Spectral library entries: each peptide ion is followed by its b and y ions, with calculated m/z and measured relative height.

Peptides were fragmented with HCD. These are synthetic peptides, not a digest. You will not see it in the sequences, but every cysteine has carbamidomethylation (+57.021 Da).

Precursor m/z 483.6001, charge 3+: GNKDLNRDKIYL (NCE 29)
132.102	621 = y1
172.072	247 = b2
295.165	1000 = y2
300.167	33 = b3
399.714	33 = b7(2+)
404.240	15 = y6(2+)
408.249	25 = y3
415.194	183 = b4
457.228	106 = b8(2+)
461.261	79 = y7(2+)
517.803	364 = y8(2+)
521.275	618 = b9(2+)
528.278	33 = b5
536.344	23 = y4
575.317	701 = y9(2+)
577.817	904 = b10(2+)
639.364	783 = y10(2+)
642.321	50 = b6
659.349	361 = b11(2+)
696.386	12 = y11(2+)
798.422	12 = b7
913.449	36 = b8
921.515	19 = y7
1034.599	18 = y8
1041.544	40 = b9
1149.626	19 = y9

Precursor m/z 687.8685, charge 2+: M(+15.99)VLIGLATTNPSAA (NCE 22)
161.092	231 = y2
247.111	148 = b2
345.177	1000 = y4
360.195	396 = b3
473.279	293 = b4
643.385	590 = b6
661.315	304 = y7
714.422	313 = b7
732.352	227 = y8
1030.560	488 = b10
1214.645	189 = b12

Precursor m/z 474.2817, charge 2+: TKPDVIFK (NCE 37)
147.113	577 = y1
230.150	313 = b2
294.181	646 = y2
359.710	127 = y6(2+)
407.265	221 = y3
506.334	290 = y4
621.361	115 = y5
718.413	1000 = y6

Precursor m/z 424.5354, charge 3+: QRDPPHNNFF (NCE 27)
166.086	831 = y1
200.601	15 = b3(2+)
285.167	22 = b2
313.155	40 = y2
366.183	80 = b6(2+)
400.194	410 = b3
423.204	224 = b7(2+)
480.226	1000 = b8(2+)
497.247	21 = b4
553.760	220 = b9(2+)
731.358	62 = b6

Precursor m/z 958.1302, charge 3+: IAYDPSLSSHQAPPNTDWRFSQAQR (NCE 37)
175.119	411 = y1
185.128	322 = b2
539.781	1000 = y8(2+)
589.305	83 = y5
736.374	189 = y6
801.892	638 = y13(2+)
837.411	348 = y14(2+)
901.440	170 = y15(2+)
969.970	120 = y16(2+)
1013.486	120 = y17(2+)
1057.002	139 = y18(2+)
1078.554	287 = y8
1205.586	157 = y21(2+)

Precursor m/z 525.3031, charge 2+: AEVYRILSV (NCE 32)
118.086	181 = y1
201.087	588 = b2
205.118	390 = y2
587.388	92 = y5
619.320	177 = b5
732.404	226 = b6
750.451	635 = y6
845.488	316 = b7
849.519	1000 = y7
932.520	115 = b8
978.562	52 = y8

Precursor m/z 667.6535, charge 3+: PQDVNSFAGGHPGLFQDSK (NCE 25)
147.113	134 = y1
226.119	702 = b2
234.145	784 = y2
341.146	322 = b3
349.172	75 = y3
440.214	246 = b4
446.232	303 = y8(2+)
477.230	38 = y4
514.762	82 = y9(2+)
543.272	45 = y10(2+)
554.257	96 = b5
555.752	830 = b11(2+)
571.783	118 = y11(2+)
604.278	29 = b12(2+)
607.302	145 = y12(2+)
624.299	115 = y5
632.789	30 = b13(2+)
641.289	66 = b6
680.836	122 = y13(2+)
689.331	56 = b14(2+)
724.352	207 = y14(2+)
762.865	56 = b15(2+)
781.373	364 = y15(2+)
788.357	36 = b7
794.404	75 = y7
826.894	45 = b16(2+)
830.908	245 = y16(2+)
859.394	51 = b8
884.408	432 = b17(2+)
888.421	1000 = y17(2+)
891.457	812 = y8
927.924	57 = b18(2+)
952.450	266 = y18(2+)
973.437	52 = b10
1110.496	127 = b11
1142.559	76 = y11
1213.596	61 = y12

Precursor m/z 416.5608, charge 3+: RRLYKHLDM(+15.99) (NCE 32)
157.108	114 = b2(2+)
166.053	1000 = y1
281.080	518 = y2
295.182	51 = b4(2+)
313.210	41 = b2
330.163	61 = y5(2+)
359.230	472 = b5(2+)
394.164	43 = y3
426.294	25 = b3
427.759	678 = b6(2+)
484.301	661 = b7(2+)
531.223	42 = y4
541.815	935 = b8(2+)
589.357	297 = b4
717.452	333 = b5
854.511	50 = b6

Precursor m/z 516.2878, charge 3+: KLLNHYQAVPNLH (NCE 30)
156.077	981 = y1
240.632	88 = y4(2+)
242.186	37 = b2
269.161	167 = y2
290.166	12 = y5(2+)
303.690	91 = b5(2+)
355.270	20 = b3
383.204	41 = y3
385.221	83 = b6(2+)
389.714	20 = y7(2+)
449.251	212 = b7(2+)
469.313	14 = b4
480.257	1000 = y4
484.769	378 = b8(2+)
534.303	189 = b9(2+)
539.775	87 = y9(2+)
579.325	100 = y5
582.830	22 = b10(2+)
596.797	69 = y10(2+)
606.372	209 = b5
639.851	54 = b11(2+)
650.362	164 = y6
653.339	192 = y11(2+)
696.393	36 = b12(2+)
709.881	212 = y12(2+)
769.436	56 = b6
778.421	56 = y7
897.494	13 = b7
941.484	37 = y8
968.531	38 = b8
1067.600	98 = b9
1078.543	5 = y9
1278.695	8 = b11

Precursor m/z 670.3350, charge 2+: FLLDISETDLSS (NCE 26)
106.050	137 = y1
193.082	760 = y2
261.160	687 = b2
489.271	473 = b4
602.355	208 = b5
818.429	109 = b7
1034.504	1000 = b9
1147.588	159 = b10

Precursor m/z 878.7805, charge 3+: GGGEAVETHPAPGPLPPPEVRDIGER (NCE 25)
172.072	6 = b3
175.119	60 = y1
301.114	20 = b4
361.183	8 = y3
372.151	49 = b5
422.735	85 = y7(2+)
471.220	45 = b6
474.267	148 = y4
535.783	10 = y9(2+)
584.309	35 = y10(2+)
600.262	28 = b7
632.836	236 = y11(2+)
685.839	15 = b15(2+)
701.310	48 = b8
734.365	9 = b16(2+)
737.904	18 = y13(2+)
766.415	17 = y14(2+)
814.941	306 = y15(2+)
838.369	303 = b9
850.460	61 = y16(2+)
898.986	1000 = y17(2+)
935.422	16 = b10
967.516	147 = y18(2+)
1006.459	93 = b11
1018.040	130 = y19(2+)
1081.037	91 = b22(2+)
1082.561	128 = y20(2+)
1132.095	38 = y21(2+)
1167.612	18 = y10
1167.614	18 = y22(2+)
1230.611	34 = b25(2+)
1232.135	11 = y23(2+)
1264.664	13 = y11
1370.670	62 = b15
1790.871	9 = b19

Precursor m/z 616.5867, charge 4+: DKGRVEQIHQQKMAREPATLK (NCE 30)
147.113	538 = y1
260.197	117 = y2
361.245	56 = y3
407.214	65 = b7(2+)
463.756	50 = b8(2+)
513.280	241 = y13(3+)
529.334	67 = y5
532.286	343 = b9(2+)
550.975	34 = y14(3+)
572.829	44 = y10(2+)
593.661	55 = y15(3+)
596.315	147 = b10(2+)
602.657	44 = b15(3+)
636.858	116 = y11(2+)
645.671	168 = b16(3+)
660.344	78 = b11(2+)
678.022	53 = b17(3+)
685.363	75 = b6
700.888	359 = y12(2+)
701.701	181 = b18(3+)
724.392	59 = b12(2+)
735.383	1000 = b19(3+)
740.739	307 = y19(3+)
769.417	304 = y13(2+)
773.078	600 = b20(3+)
813.421	124 = b7
825.959	71 = y14(2+)
926.505	124 = b8
1063.564	44 = b9
1102.571	63 = b19(2+)